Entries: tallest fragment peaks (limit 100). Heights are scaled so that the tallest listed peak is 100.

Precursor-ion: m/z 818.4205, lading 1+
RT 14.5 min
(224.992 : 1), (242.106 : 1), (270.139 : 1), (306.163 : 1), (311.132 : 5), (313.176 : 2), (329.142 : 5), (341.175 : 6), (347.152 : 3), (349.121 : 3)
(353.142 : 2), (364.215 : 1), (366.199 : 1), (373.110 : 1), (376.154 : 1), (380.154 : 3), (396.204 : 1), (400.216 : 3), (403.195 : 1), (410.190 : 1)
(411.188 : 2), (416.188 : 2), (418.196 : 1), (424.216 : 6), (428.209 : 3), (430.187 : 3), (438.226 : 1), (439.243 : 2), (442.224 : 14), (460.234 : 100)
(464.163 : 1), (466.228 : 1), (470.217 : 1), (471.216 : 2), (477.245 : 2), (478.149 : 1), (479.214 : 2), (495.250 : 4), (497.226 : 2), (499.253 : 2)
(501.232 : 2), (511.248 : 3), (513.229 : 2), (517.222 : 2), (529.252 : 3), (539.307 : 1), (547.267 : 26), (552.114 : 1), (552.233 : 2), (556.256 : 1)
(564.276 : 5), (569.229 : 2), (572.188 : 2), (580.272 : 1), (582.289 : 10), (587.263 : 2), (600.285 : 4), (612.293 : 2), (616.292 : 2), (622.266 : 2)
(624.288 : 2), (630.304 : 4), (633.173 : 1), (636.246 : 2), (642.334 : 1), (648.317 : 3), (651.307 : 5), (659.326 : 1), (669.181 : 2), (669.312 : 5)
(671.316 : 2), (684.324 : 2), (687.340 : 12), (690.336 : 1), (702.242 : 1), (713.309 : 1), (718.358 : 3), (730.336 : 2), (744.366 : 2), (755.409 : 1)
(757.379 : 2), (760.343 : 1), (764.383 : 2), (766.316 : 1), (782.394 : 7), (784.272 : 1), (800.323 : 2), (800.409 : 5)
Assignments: y3 +SSL at 306.16, y5 +PG at 460.23, y6 +S at 547.27, y7 +T at 648.32, b7 at 600.29, b8 +S at 687.34, y5-H2O at 442.22, y6-H2O at 529.25, y7-H2O at 630.30, b4-H2O at 341.18, b5-H2O at 438.23, b6-H2O at 495.25, b7-H2O at 582.29, b8-H2O at 669.31, a8 at 659.33, precursor-H2O at 800.41, int SPGS at 329.14
Proposed sequence: VATSPGSSL
How sure: 99%
Modified residues: none; Elemental formula: C34H59N9O14; Explained intensity: 59%; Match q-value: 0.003; Source protein: KAT8 regulatory NSL complex subunit 3 (KANSL3, Q9P2N6); Location: 733-741; Observed mass: 817.413 Da; Order taken from the database: V1-A2, P5-G6

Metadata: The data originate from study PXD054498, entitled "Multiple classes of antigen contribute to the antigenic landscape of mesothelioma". Sample: Homo sapiens. Conditions of this sample: material: pleural effusion cells; clinical group: epithelioid malignant pleural mesothelioma; extract: HLA class I peptides (W6/32 immunoprecipitation). There was no protease digestion in this experiment. Instrument for these spectra: Bruker Daltonics timsTOF series.